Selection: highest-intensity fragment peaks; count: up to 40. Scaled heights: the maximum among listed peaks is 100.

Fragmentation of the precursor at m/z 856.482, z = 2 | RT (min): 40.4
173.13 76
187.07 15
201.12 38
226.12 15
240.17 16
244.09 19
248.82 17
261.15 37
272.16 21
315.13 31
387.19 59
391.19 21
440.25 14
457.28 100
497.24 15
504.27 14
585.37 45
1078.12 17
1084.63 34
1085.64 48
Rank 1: SLADQISDIAIKPVNK [90%]
Modifications: none; Share of listed intensity explained: 75%; Bonds covered: 7 of 15; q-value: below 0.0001; Species: Saccharomyces cerevisiae; Neutral mass: 1710.949 Da
Fragment annotation:
173.13 76 a2
187.07 15 int(AD)
201.12 38 b2
226.12 15 ?
240.17 16 ?
244.09 19 int(DQ)
248.82 17 ?
261.15 37 y2
272.16 21 b3
315.13 31 int(ADQ)
387.19 59 b4
391.19 21 ?
440.25 14 y4-NH3
457.28 100 y4
497.24 15 ?
504.27 14 ?
585.37 45 y5
1078.12 17 ?
1084.63 34 y10
1085.64 48 ?

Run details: Sample origin: Saccharomyces cerevisiae. The study asks when and how the nonsense-mediated mRNA decay factors Upf1, Upf2 and Upf3 associate with ribosomes in yeast. FLAG-tagged wild-type and mutant Upf proteins were immunopurified with their bound ribosomes, and the input and immunopurified ribosome fractions were analysed by mass spectrometry. Biological triplicates of each strain were measured in technical triplicate. Recorded for this sample: method: Orbitrap Fusion Lumos, C-terminal FLAG tag dataset. Enzyme used for proteolysis: trypsin.